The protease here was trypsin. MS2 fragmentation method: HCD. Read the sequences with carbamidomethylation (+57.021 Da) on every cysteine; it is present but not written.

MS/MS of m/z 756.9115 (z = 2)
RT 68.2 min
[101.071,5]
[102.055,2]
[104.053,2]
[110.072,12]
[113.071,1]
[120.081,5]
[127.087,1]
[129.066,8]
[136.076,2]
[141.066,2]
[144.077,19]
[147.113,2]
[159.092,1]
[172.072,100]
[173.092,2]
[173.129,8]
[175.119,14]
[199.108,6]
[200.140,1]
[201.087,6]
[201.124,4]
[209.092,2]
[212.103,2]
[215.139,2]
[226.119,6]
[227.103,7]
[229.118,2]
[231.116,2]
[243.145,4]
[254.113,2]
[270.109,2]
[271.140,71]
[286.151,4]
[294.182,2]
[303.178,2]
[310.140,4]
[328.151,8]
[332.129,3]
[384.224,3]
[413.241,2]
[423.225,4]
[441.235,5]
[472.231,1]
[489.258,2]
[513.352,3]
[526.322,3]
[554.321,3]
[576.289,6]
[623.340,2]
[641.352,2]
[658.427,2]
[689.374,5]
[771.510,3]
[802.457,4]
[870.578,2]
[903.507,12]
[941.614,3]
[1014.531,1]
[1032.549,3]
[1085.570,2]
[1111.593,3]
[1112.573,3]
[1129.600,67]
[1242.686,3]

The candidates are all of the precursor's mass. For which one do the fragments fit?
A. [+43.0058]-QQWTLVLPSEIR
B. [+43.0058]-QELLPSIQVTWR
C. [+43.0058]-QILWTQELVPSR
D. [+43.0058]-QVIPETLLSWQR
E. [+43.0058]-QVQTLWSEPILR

Answer: D
Matched fragment ions of the b and y series: 2 for A, 4 for B, 2 for C, 13 for D and 4 for E.

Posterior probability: 99%
Matched peaks: {"101.071": "imm Q", "102.055": "imm E", "144.077": "a1+", "159.092": "imm W", "172.072": "b1+", "173.129": "int(LS-CO)", "175.119": "y1+", "199.108": "int(PE-CO)", "201.124": "int(LS)", "209.092": "int(PE-H2O)", "215.139": "int(TL)", "227.103": "int(PE)", "243.145": "a2+", "254.113": "b2-NH3+", "271.140": "b2+", "286.151": "y2-NH3+", "303.178": "y2+", "310.140": "int(PET-H2O)", "328.151": "int(PET)", "384.224": "b3+", "441.235": "int(IPET)", "472.231": "y3-NH3+", "489.258": "y3+", "554.321": "int(PETLL)", "576.289": "y4+", "641.352": "int(PETLLS)", "689.374": "y5+", "802.457": "y6+", "903.507": "y7+", "1014.531": "y8-H2O+", "1032.549": "y8+", "1111.593": "y9-H2O+", "1112.573": "y9-NH3+", "1129.600": "y9+", "1242.686": "y10+"}